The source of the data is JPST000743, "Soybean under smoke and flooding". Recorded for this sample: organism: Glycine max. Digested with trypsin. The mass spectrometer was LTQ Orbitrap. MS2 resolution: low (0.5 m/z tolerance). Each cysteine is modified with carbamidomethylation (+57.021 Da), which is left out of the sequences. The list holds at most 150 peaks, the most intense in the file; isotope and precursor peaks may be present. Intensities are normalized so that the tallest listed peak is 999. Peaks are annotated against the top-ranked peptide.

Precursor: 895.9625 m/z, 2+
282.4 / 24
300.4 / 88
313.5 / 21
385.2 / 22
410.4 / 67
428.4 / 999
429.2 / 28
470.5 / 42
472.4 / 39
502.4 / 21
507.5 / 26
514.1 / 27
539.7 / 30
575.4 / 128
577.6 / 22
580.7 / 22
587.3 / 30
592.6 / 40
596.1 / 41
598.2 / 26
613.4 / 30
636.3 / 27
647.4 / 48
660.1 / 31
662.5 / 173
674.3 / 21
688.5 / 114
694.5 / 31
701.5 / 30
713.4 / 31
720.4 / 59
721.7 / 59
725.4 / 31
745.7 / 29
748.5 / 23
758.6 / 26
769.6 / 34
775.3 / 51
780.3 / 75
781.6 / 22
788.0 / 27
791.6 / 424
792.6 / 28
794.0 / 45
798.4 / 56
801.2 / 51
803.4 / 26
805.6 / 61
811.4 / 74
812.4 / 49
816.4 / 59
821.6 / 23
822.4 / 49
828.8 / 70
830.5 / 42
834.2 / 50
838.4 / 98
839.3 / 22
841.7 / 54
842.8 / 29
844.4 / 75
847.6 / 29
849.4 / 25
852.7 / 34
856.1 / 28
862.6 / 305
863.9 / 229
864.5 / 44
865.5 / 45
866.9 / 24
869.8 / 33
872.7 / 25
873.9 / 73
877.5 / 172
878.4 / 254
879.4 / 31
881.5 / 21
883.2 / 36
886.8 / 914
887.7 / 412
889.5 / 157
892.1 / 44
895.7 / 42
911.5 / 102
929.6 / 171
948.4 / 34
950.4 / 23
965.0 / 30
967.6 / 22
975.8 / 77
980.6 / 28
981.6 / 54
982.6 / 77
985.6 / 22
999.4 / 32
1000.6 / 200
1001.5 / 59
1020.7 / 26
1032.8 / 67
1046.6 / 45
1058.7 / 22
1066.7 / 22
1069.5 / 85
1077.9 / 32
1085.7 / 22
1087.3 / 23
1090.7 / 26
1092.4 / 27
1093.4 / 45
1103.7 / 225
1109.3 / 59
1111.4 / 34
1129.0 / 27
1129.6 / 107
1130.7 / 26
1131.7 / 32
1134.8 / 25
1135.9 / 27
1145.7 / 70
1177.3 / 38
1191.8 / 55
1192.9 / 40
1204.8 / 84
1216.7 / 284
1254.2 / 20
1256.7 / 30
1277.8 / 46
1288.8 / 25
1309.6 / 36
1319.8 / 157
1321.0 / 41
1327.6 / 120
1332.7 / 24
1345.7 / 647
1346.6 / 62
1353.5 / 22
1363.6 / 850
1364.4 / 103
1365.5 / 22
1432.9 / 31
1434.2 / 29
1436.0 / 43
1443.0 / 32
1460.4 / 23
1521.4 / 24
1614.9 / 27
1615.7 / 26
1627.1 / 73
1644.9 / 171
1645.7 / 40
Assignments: 428.4 y4, 575.4 y5 +F, 662.5 y6 +S, 791.6 y7 +E, 862.6 y8 +A, 1046.6 y10 +AL, 1103.7 y11 +G, 1204.8 y12 +T, 1319.8 y13 +D, 472.4 b5, 688.5 b7 +DT, 929.6 b10 +GAL, 1000.6 b11 +A, 1129.6 b12 +E, 1216.7 b13 +S, 1644.9 b17, 410.4 y4-H2O, 1085.7 y11-H2O, 911.5 b10-H2O, 982.6 b11-H2O, 886.8 prec-H2O^2, 429.2 y4 M+1, 792.6 y7 M+1, 1001.5 b11 M+1, 1130.7 b12 M+1, 1645.7 b17 M+1
Proposed sequence: VSTAIDTGALAESFPPSK - secure, 99%
Modified residues: none; Chemical formula: C79H127N19O28; Intensity explained: 41%; Bonds covered: 10 of 17; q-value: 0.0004; Precursor neutral mass: 1789.910 Da; Order not shown by the fragments: V1-I5, A9-L10, P15-S17